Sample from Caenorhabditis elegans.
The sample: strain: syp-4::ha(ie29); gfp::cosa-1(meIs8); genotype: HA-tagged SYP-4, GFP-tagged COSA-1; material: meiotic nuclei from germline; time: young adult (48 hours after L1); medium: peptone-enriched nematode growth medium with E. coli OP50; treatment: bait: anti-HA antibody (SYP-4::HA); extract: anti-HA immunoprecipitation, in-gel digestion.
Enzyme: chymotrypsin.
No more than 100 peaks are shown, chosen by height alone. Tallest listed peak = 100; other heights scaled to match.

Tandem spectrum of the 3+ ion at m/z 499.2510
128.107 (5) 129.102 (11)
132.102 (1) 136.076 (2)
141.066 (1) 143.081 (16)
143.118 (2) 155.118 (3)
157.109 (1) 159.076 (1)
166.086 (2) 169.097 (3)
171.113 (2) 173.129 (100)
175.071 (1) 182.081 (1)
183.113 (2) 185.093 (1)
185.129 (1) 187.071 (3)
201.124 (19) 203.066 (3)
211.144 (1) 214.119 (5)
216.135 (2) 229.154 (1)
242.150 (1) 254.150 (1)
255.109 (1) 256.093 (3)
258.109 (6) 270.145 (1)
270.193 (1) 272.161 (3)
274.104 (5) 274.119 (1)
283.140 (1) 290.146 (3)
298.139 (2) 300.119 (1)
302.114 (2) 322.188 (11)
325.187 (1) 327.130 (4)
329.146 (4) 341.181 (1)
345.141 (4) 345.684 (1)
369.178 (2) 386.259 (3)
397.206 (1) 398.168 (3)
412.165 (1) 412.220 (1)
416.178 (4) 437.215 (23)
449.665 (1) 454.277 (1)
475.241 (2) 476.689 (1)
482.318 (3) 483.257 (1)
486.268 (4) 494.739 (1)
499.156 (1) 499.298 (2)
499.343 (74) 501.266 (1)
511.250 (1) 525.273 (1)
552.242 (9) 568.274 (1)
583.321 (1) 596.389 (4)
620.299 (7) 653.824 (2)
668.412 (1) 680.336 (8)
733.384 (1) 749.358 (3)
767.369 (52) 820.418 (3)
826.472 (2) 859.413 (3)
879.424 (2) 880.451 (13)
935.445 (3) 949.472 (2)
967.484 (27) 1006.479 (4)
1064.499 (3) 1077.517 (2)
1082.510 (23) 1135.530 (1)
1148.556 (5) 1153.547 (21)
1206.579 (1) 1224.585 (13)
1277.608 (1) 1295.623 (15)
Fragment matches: y1+ at 166.086, y2+ at 322.188, y3+ at 437.215, y4+ at 552.242, y5+ at 680.336, y6+ at 767.369, y7+ at 880.451, y8+ at 967.484, y9+ at 1082.510, y10+ at 1153.547, y11+ at 1224.585, y12+ at 1295.623, b2+ at 201.124, b3+ at 272.161, y6-H2O+ at 749.358, y8-H2O+ at 949.472, y8-H2O++ at 475.241, y9-H2O+ at 1064.499, y10-H2O+ at 1135.530, y10-H2O++ at 568.274, y11-H2O+ at 1206.579, y12-H2O+ at 1277.608, b2-H2O+ at 183.113, b3-H2O+ at 254.150, b4-H2O+ at 325.187, b6-H2O+ at 511.250, a2+ at 173.129, int AA at 143.081, int VA-CO at 143.118, int AD-CO at 159.076, int VA at 171.113, int DS-CO at 175.071, int AD at 187.071, int DS at 203.066, int AAA at 214.119, int SK at 216.135, int VAA at 242.150, int ADS-H2O at 256.093, int AAD at 258.109, int ADS at 274.104, int AAAD at 329.146, int AADS at 345.141
Proposed sequence: TVAAADSISKDDRF (prob. 99%)
PTMs: none
Elemental formula: C63H102N18O24
Theoretical neutral mass: 1494.7314 Da
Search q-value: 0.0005
Source protein: NUC153 domain-containing protein (CELE_F58B3.4, Q20969)
Protein's organism: Caenorhabditis elegans
Termini: one end was not made by the enzyme